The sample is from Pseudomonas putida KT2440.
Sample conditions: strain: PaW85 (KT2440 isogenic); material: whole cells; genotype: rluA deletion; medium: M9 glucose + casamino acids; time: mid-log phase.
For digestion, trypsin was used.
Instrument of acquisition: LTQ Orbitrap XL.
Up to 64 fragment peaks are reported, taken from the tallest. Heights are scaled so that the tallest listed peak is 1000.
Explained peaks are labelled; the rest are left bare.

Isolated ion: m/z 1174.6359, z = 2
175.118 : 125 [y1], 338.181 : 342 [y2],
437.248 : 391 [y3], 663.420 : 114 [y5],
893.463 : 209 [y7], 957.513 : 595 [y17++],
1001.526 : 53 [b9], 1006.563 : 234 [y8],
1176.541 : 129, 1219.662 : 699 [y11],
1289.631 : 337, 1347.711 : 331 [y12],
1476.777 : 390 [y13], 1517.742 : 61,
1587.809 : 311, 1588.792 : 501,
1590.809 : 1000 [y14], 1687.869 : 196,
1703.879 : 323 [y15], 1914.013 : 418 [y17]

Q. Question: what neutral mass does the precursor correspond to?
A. Evaluating 2 × (m/z − 1.00728) gives 2347.257 Da.

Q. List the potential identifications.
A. ALYSPLLNEQGGVIDDLIVYR (90%)